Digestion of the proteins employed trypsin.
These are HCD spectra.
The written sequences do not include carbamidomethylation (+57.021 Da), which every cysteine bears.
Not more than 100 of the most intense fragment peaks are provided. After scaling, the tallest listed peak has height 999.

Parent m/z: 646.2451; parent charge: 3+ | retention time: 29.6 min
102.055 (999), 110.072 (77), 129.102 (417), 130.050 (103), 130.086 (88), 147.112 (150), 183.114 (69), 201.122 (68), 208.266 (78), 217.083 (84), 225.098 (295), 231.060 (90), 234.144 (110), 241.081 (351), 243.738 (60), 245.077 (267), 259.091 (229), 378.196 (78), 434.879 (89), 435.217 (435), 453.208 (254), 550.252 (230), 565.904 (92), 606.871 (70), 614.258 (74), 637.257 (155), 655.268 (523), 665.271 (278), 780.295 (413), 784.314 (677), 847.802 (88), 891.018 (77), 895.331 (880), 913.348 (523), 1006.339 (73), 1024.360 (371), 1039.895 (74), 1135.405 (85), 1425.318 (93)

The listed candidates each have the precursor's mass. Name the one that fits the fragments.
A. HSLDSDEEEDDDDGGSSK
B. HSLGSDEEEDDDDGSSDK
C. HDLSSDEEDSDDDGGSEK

Option A. Compare the matched b and y ions: 14 for A, 2 for B and 6 for C.

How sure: 99%
Fragment ions: 102.055 is E immonium; 895.331 is y_9; 784.314 is b_7; 655.268 is b_6; 913.348 is b_8; 435.217 is y_5; 129.102 is y_1-H2O; 780.295 is y_8; 1024.360 is y_10; 241.081 is internal EE-H2O; 225.098 is b_2; 665.271 is y_7; 245.077 is internal DE; 453.208 is b_4; 550.252 is y_6; 259.091 is internal EE; 637.257 is b_6-H2O; 147.112 is y_1; 234.144 is y_2; 231.060 is internal DD; 847.802 is y_16-H2O++; 130.086 is y_1-NH3; 1135.405 is y_11-H2O; 217.083 is internal DE-CO; 378.196 is y_4; 110.072 is H immonium; 183.114 is internal SL-H2O; 201.122 is internal SL